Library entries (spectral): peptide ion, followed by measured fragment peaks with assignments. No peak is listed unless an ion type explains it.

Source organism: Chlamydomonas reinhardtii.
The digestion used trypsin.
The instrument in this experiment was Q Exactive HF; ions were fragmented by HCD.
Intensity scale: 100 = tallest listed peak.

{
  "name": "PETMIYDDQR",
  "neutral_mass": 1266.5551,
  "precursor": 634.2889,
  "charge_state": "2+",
  "mzs": [101.071, 102.056, 112.087, 136.076, 158.092, 175.119, 199.108, 227.103, 286.148, 303.177, 310.141, 328.150, 696.295, 1041.468],
  "intensities": [33, 13, 13, 42, 21, 61, 62, 51, 22, 100, 19, 37, 29, 15],
  "label": ["imm Q", "imm E", "imm R-NH3", "imm Y", "y1-NH3", "y1", "a2", "b2", "y2-NH3", "y2", "b3-H2O", "b3", "y5", "y8"]
}
Conf.: confident, 99%

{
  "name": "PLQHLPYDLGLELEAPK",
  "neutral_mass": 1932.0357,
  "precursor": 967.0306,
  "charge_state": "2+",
  "mzs": [136.075, 147.112, 183.149, 211.144, 226.155, 244.165, 286.139, 300.154, 311.207, 315.203, 339.202, 376.150, 379.209, 413.239, 444.247, 448.266, 458.254, 459.235, 476.262, 482.748, 489.235, 546.254, 557.329, 561.350, 589.346, 659.341, 686.370, 1134.592, 1344.702],
  "intensities": [12, 31, 40, 41, 18, 100, 9, 7, 7, 29, 75, 59, 24, 9, 8, 44, 7, 6, 50, 7, 12, 17, 16, 25, 35, 14, 9, 12, 24],
  "label": ["imm Y", "y1", "a2", "b2", "y2-H2O", "y2", "DLG internal", "GLE internal", "a3", "y3", "b3", "PYD internal", "LQH internal", "LGLE internal", "y4", "a4", "b4-H2O", "b4-NH3", "b4", "b8^2+", "LPYD internal", "PYDLG internal", "y5", "a5", "b5", "PYDLGL internal", "y6", "b10", "y12"]
}
Conf.: confident, 99%

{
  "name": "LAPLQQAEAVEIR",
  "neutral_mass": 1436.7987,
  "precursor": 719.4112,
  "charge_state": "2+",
  "mzs": [101.071, 102.055, 112.087, 175.118, 288.203, 339.204, 417.242, 587.349, 716.393, 787.432, 897.487, 915.484, 1043.545, 1156.633],
  "intensities": [40, 18, 27, 100, 63, 49, 19, 26, 29, 49, 20, 52, 38, 23],
  "label": ["imm Q", "imm E", "imm R-NH3", "y1", "y2", "PLQ internal", "y3", "y5", "y6", "y7", "y8-H2O", "y8", "y9", "y10"]
}
Conf.: confident, 99%